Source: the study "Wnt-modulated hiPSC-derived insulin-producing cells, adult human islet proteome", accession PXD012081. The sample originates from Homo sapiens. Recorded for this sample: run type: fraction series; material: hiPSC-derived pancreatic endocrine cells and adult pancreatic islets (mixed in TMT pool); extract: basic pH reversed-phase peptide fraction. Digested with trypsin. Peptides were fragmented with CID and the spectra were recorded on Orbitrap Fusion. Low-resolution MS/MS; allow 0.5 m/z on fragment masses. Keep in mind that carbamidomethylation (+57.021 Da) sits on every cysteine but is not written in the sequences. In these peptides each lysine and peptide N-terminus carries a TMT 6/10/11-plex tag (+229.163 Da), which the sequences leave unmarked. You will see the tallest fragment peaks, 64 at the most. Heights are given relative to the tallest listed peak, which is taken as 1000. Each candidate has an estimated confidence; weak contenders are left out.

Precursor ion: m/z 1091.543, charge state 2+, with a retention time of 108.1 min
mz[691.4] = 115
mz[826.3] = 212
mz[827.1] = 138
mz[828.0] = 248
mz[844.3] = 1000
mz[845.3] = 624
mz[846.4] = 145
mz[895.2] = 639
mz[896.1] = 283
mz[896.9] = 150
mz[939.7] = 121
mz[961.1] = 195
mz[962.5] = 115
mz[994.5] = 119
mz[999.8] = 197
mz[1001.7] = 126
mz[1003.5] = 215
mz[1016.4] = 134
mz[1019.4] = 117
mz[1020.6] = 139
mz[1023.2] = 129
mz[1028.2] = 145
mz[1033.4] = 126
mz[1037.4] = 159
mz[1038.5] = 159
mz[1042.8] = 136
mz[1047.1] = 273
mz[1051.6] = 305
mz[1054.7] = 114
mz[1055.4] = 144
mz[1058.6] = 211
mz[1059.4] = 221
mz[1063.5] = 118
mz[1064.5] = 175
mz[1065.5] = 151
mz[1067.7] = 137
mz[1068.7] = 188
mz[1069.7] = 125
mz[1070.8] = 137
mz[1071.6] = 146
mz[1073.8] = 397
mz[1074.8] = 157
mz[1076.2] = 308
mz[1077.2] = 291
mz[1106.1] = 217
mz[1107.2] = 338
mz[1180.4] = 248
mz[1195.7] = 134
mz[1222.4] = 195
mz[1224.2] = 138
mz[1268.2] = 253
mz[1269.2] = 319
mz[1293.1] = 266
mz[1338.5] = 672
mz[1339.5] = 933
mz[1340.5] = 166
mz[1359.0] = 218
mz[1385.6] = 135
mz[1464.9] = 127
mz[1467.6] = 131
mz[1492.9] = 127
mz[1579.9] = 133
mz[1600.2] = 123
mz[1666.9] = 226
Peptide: unknown
Measured neutral mass: 2181.071 Da